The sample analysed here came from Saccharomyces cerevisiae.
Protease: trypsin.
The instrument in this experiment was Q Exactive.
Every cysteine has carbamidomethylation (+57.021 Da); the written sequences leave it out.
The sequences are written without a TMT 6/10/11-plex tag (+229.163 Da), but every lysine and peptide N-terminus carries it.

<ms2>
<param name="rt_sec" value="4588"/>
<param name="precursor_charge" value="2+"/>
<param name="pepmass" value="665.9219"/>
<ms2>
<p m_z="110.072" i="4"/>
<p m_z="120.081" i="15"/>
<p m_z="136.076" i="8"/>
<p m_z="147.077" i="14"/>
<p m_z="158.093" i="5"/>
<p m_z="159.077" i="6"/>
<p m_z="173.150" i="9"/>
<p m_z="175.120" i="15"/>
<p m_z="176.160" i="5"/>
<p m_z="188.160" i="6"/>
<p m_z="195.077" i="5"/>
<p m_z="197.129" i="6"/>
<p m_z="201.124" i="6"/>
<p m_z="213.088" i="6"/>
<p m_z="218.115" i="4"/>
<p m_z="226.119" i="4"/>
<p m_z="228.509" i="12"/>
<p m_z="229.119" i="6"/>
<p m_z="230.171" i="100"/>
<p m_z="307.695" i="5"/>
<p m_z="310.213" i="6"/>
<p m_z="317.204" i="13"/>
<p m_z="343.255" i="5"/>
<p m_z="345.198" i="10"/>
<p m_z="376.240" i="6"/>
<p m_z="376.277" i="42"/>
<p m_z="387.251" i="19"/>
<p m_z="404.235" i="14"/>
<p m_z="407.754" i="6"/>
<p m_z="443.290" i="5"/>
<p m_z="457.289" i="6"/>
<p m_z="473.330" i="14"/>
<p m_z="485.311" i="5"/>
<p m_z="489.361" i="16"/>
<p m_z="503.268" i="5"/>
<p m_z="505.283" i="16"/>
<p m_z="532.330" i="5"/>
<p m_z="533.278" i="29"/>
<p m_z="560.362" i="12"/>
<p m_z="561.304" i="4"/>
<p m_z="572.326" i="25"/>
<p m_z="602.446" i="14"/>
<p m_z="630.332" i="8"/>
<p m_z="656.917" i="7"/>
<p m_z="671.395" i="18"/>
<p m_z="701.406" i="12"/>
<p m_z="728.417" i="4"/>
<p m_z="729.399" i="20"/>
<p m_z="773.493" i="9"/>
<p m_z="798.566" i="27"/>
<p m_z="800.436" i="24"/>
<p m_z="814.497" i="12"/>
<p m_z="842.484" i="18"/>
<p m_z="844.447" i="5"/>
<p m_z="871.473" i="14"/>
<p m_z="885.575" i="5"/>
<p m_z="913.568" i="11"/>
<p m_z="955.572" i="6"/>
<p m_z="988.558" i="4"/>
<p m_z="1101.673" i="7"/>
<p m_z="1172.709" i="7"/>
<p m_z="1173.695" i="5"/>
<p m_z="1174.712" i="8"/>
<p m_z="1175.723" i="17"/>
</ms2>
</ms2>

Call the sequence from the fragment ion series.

At charge 2+, a precursor m/z of 665.9219 gives a neutral mass of 1329.829 Da.

Starting from water plus a proton (19.018), the y series reads from the C-terminus:
y1 376.277: +357.259 = K(+229.16)
y2 489.361: +113.084 = L/I
y3 602.446: +113.085 = L/I
y5 798.566: +196.120 = tentatively P + V, order unknown
From the last y ion up to MH+: 532.27 = a gap (residues unknown)

From a start of one proton (1.007), the b ions read from the N-terminal end:
b1 317.204: +316.197 = S with the terminal +229.16
b2 404.235: +87.031 = S
b3 533.278: +129.043 = E
b4 630.332: +97.054 = P
b5 729.399: +99.067 = V
b6 842.484: +113.085 = L/I
b7 955.572: +113.088 = L/I
From the last b ion to the whole peptide (MH+ - H2O): 357.25 = K(+229.16)

Assigned peptide SSEPVLLK, theoretical mass 1329.827 Da. Telling L from I takes more than these masses.

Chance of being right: 99%
Fragment ions: cleaved tag (230.171) | PVL internal (310.213) | b_1+ (317.204) | a_2+ (376.240) | y_1+ (376.277) | b_2+ (404.235) | y_2+ (489.361) | a_3+ (505.283) | b_3+ (533.278) | y_3+ (602.446) | b_4+ (630.332) | prec-H2O++ (656.917) | a_5+ (701.406) | b_5+ (729.399) | y_5+ (798.566) | b_6+ (842.484) | b_7+ (955.572)